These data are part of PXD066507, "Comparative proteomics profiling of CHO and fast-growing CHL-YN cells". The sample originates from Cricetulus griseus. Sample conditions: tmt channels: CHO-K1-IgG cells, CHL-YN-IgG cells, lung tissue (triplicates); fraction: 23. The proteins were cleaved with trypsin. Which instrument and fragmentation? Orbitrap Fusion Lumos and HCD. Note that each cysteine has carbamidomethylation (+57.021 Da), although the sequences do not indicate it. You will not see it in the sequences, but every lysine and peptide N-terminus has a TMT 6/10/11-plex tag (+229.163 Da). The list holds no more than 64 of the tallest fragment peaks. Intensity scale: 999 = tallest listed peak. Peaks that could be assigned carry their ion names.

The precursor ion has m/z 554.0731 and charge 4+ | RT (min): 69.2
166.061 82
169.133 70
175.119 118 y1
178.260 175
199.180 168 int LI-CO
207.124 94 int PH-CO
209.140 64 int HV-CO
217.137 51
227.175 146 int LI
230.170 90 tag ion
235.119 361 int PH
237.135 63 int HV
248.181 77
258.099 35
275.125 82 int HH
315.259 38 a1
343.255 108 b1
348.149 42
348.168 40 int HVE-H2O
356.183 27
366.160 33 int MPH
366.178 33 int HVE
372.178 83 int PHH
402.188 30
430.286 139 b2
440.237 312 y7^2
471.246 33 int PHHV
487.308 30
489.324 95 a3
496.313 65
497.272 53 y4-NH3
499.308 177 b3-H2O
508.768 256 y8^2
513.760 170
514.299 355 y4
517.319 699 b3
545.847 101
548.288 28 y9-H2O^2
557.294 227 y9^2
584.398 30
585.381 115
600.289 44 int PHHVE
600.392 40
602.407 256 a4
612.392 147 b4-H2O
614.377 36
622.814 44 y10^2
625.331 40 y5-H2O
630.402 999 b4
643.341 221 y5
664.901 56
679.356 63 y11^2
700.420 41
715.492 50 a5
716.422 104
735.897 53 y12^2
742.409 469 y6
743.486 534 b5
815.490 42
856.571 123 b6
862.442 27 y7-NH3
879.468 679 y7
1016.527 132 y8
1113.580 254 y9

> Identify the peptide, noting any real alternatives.
LSSLIILMPHHVEPLER, 0.99

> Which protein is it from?
Serpin H1 (Serpinh1, Q9Z1W7), residues 263 to 279 (shared; other genes: 2).

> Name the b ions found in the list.
b1, b2, b3, b4, b5 and b6.

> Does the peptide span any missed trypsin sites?
The peptide contains none.

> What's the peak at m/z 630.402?
You are looking at b4 at m/z 630.402, which corresponds to the first 4 residues (LSSL), charge 1+.